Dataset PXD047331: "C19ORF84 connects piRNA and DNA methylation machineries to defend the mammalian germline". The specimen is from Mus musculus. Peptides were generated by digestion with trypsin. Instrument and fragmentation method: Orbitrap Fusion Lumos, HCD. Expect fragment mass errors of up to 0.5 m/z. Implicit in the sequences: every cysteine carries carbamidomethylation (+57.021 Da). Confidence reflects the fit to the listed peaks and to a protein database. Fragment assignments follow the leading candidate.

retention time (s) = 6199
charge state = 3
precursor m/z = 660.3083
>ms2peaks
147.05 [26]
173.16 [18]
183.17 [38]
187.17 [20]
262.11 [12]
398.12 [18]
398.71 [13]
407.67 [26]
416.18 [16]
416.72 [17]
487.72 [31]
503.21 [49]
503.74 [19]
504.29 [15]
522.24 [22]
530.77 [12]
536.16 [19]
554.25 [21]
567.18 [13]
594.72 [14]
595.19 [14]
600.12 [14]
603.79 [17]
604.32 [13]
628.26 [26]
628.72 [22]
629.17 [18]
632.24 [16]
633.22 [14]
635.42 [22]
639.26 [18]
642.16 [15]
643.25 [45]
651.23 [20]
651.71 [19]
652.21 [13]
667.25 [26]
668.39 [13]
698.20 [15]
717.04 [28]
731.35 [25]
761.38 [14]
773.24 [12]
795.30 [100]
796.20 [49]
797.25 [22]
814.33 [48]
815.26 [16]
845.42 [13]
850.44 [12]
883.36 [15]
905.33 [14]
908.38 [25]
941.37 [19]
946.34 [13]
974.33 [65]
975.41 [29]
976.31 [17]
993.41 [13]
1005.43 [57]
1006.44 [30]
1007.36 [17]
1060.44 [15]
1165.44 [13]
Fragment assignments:
147.05 → y1
522.24 → y4
635.42 → y5
795.30 → y6
398.12 → y6++
908.38 → y7
1005.43 → y8
503.21 → y8++
1165.44 → y9
554.25 → b5
667.25 → b6
814.33 → b7
407.67 → b7++
974.33 → b8
487.72 → b8++
173.16 → a2
639.26 → a6
536.16 → b9++ or b5-H2O
946.34 → y15++ or a8
668.39 → b6 isotope
796.20 → y6 isotope
815.26 → b7 isotope
975.41 → b8 isotope
1006.44 → y8 isotope
Matches: {"SLHSELM(ox)CPICLDM(ox)LK": "99%"}
Theoretical neutral mass: 1977.9032 Da
Precursor error: -0.1 ppm
Bond coverage: 9 of 15
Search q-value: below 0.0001
Order taken from the database: S1-E5, D13-L15